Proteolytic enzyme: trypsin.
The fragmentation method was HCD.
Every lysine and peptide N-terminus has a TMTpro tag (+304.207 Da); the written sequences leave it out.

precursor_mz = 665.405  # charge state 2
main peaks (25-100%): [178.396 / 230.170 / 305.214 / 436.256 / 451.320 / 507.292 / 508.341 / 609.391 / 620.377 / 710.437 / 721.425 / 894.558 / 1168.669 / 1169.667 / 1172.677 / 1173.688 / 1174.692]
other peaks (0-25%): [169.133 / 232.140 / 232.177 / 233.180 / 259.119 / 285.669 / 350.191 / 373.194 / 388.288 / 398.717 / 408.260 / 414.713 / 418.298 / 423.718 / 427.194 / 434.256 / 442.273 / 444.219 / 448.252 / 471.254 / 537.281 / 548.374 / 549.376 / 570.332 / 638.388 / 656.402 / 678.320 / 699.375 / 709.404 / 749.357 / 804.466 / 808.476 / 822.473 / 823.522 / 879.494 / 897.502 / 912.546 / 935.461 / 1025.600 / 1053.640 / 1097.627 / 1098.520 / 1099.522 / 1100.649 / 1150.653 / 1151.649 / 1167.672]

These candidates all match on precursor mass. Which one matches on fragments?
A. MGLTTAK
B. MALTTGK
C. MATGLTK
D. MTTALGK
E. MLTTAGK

MALTTGK (B).

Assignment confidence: high, 99%
Ion assignments: cleaved tag = 305.214 | a1+ = 408.260 | b1+ = 436.256 | y1+ = 451.320 | b2+ = 507.292 | y2+ = 508.341 | y3+ = 609.391 | b3+ = 620.377 | p-H2O++ = 656.402 | y4+ = 710.437 | b4+ = 721.425 | b5-H2O+ = 804.466 | b5+ = 822.473 | y5+ = 823.522 | b6+ = 879.494 | y6+ = 894.558